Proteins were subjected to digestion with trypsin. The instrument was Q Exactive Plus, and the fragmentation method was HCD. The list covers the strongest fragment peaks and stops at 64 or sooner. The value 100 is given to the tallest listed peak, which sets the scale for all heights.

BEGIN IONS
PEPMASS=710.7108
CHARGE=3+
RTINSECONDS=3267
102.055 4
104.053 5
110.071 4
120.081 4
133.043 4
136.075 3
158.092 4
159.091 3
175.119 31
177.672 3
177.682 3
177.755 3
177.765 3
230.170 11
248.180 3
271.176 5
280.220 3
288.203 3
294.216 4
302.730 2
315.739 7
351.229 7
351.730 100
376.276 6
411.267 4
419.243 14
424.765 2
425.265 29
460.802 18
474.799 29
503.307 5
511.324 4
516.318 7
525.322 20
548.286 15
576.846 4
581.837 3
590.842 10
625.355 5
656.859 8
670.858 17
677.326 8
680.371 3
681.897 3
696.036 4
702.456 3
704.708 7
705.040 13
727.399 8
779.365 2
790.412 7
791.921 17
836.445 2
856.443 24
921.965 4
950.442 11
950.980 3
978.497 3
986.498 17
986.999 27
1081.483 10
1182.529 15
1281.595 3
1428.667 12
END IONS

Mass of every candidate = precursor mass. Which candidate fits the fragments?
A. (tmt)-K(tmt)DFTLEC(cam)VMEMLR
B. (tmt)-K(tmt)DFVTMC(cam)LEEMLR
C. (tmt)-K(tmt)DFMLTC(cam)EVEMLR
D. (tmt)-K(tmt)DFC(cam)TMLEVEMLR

B: (tmt)-K(tmt)DFVTMC(cam)LEEMLR.

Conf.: near certain
Annotated peaks: 175.12 = y1 +R, 288.20 = y2 +L, 419.24 = y3 +M, 548.29 = y4 +E, 677.33 = y5 +E, 790.41 = y6 +L, 950.44 = y7 +C(cam), 1081.48 = y8 +M, 1182.53 = y9 +T, 1281.60 = y10 +V, 1428.67 = y11 +F, 294.22 = b1^2 +(tmt)-K(tmt), 702.46 = b2 +D, 351.73 = b2^2, 425.27 = b3^2 +F, 474.80 = b4^2 +V, 525.32 = b5^2 +T, 590.84 = b6^2 +M, 670.86 = b7^2 +C(cam), 727.40 = b8^2 +L, 791.92 = b9^2 +E, 856.44 = b10^2 +E, 921.97 = b11^2 +M, 978.50 = b12^2 +L, 158.09 = y1-NH3, 271.18 = y2-NH3, 516.32 = b5-H2O^2, 581.84 = b6-H2O^2, 704.71 = precursor-H2O^3, 705.04 = precursor-NH3^3, 102.06 = immonium E, 104.05 = immonium M, 120.08 = immonium F, 133.04 = immonium C(cam), 230.17 = whole tag